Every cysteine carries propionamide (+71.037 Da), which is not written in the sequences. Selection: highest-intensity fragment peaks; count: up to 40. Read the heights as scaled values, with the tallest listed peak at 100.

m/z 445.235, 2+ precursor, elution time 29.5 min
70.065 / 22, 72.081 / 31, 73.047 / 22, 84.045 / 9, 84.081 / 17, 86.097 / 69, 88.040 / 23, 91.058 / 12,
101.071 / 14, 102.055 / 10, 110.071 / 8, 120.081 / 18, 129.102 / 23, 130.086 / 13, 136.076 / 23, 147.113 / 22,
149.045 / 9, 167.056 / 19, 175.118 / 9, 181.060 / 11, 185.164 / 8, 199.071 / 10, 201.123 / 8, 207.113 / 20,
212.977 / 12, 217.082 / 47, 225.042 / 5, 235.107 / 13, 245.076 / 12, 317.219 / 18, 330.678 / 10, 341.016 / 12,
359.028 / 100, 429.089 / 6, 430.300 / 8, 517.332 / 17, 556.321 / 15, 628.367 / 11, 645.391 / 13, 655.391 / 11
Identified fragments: 147.113 (y1) | 317.219 (y3) | 430.300 (y4) | 517.332 (y5) | 645.391 (y6) | 245.076 (b2) | 129.102 (y1-H2O) | 130.086 (y1-NH3) | 628.367 (y6-NH3) | 88.040 (a1) | 217.082 (a2) | 84.045 (E-H2O immonium) | 84.081 (K-NH3 immonium) | 86.097 (L/I immonium) | 101.071 (Q immonium) | 102.055 (E immonium)
Assignment: DEQSIGLK
ID confidence: very high
Lower-ranked matches: none close
Calculated monoisotopic mass: 888.4553 Da
Backbone bonds with an ion: 5 of 7
Protein: Receptor-type tyrosine-protein phosphatase F (PTPRF, A7MBJ4)
Protein positions: 1287-1294
Protein's organism: Bos taurus

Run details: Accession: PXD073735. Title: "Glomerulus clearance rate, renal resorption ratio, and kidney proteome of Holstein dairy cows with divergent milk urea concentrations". Species: Bos taurus. Recorded for this sample: strain: German Holstein; material: kidney cortex and medulla; medium: total mixed ration, 15% crude protein. Enzyme: trypsin. MS used: Q Exactive HF.